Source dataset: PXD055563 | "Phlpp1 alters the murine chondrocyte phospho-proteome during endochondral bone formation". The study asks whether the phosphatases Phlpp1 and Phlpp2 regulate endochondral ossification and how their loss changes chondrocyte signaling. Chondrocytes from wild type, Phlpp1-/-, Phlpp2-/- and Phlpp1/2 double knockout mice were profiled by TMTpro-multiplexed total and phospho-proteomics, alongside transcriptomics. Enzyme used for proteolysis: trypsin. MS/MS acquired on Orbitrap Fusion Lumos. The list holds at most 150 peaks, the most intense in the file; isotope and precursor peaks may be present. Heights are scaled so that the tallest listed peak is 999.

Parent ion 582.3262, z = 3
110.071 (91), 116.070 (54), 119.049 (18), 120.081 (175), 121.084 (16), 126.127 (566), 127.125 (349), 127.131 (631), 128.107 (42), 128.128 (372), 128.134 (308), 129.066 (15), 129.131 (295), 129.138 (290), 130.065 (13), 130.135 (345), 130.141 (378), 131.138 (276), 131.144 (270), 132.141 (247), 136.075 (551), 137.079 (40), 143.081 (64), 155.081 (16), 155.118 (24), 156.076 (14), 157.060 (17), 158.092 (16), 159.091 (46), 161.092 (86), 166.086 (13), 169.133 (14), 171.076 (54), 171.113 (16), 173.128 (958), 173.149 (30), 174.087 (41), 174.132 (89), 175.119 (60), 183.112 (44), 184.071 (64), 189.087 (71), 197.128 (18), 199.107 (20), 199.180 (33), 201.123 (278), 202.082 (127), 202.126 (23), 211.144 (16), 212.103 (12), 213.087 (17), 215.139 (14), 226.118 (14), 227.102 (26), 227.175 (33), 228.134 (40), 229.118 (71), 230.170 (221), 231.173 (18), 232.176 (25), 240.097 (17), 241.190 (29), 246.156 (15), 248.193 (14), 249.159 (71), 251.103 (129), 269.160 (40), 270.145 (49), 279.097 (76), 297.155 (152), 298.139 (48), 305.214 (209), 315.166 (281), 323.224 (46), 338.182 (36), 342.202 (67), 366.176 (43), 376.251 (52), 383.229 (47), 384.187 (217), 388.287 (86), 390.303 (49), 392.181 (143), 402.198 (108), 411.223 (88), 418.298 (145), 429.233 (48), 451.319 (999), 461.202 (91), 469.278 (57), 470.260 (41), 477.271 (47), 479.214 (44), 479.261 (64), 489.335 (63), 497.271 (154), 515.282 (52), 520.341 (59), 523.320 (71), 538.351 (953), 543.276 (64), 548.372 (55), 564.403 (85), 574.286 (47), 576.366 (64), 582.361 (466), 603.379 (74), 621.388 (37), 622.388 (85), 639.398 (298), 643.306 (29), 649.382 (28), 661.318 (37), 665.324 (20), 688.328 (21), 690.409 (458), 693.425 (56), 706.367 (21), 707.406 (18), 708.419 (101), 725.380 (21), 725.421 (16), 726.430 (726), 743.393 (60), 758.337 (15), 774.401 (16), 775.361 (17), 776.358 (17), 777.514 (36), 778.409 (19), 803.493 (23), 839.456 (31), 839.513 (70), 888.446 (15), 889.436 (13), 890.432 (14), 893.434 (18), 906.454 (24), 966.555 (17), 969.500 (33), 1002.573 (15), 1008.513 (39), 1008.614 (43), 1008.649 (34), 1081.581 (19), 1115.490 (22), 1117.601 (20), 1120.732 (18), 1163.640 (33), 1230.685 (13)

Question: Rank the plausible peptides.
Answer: SINSILDYISTSK[+304.2071]
P(correct): 99%

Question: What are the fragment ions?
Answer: [(451.319, "y1"), (538.351, "y2"), (639.398, "y3"), (726.430, "y4"), (839.513, "y5"), (1002.573, "y6"), (1117.601, "y7"), (1230.685, "y8"), (201.123, "b2"), (315.166, "b3"), (402.198, "b4"), (515.282, "b5"), (743.393, "b7"), (906.454, "b8"), (520.341, "y2-H2O"), (621.388, "y3-H2O"), (708.419, "y4-H2O"), (183.112, "b2-H2O"), (297.155, "b3-H2O"), (298.139, "b3-NH3"), (384.187, "b4-H2O"), (497.271, "b5-H2O"), (725.380, "b7-H2O"), (888.446, "b8-H2O"), (889.436, "b8-NH3"), (173.128, "a2"), (161.092, "int. ST-CO"), (171.076, "int. ST-H2O"), (174.087, "int. NS-CO"), (184.071, "int. NS-H2O"), (189.087, "int. ST"), (199.180, "int. IL-CO"), (202.082, "int. NS"), (227.175, "int. IL"), (228.134, "int. IN"), (229.118, "int. LD"), (251.103, "int. DY-CO"), (279.097, "int. DY"), (342.202, "int. ILD"), (392.181, "int. LDY"), (429.233, "int. SILD"), (479.214, "int. DYIS"), (136.075, "Imm-Y"), (305.214, "intact tag"), (126.127, "reporter ion"), (127.125, "reporter ion"), (127.131, "reporter ion"), (128.128, "reporter ion"), (128.134, "reporter ion"), (129.131, "reporter ion"), (129.138, "reporter ion"), (130.135, "reporter ion"), (130.141, "reporter ion"), (131.138, "reporter ion"), (131.144, "reporter ion"), (132.141, "reporter ion"), (137.079, "Imm-Y isotope"), (174.132, "a2 isotope"), (202.126, "b2 isotope"), (890.432, "b8-NH3 isotope")]

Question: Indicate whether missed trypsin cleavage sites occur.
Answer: No.

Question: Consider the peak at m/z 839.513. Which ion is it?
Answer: m/z 839.513, ion y5, the last 5 residues (ISTSK), charge 1+.

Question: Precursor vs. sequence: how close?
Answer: The deviation from the calculated m/z of 582.3266 is -0.7 ppm.

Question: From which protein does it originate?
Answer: COP9 signalosome complex subunit 2 (Cops2, P61202), residues 111 to 123.